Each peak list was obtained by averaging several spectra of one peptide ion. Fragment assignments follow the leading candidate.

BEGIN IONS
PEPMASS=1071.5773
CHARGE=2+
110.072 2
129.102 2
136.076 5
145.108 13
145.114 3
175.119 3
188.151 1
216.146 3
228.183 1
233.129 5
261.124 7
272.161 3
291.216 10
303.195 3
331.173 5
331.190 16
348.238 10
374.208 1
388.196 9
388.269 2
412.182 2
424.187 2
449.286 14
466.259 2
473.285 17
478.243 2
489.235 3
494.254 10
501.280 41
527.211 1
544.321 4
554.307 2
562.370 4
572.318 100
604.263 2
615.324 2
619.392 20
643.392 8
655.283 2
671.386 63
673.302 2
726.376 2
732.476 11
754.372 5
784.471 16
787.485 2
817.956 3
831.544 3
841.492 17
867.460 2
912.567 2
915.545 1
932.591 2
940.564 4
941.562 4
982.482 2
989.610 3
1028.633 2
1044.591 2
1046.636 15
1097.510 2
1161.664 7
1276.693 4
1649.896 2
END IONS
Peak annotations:
619.392,y5
331.190,b1
1046.636,y10
449.286,y3
145.108,tag ion
732.476,y6
494.254,b2
348.238,y2
291.216,y1
261.124,int(YP)
233.129,int(YP-CO)
136.076,imm(Y)
754.372,b4
562.370,y4
489.235,int(PYID)
272.161,int(GLT)
303.195,a1
989.610,y9
831.544,y7
466.259,a2
726.376,a4
424.187,int(YPY)
867.460,b5
1028.633,y10-H2O
982.482,b6
932.591,y8
374.208,int(PYI)
Top hit: [iTRAQ4plex]-WYPYIDNGGTVIGLTGK[iTRAQ4plex] - 0.99
PTMs: an iTRAQ 4-plex tag on the N-terminus and an iTRAQ 4-plex tag on K17
Molecular formula: C95[13C]6H152N22[15N]2O27
Matched intensity: 34%
Order not fixed by the main ion series: P3-Y4

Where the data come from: The sample material stems from Plasmodium falciparum. Fragmentation | HCD.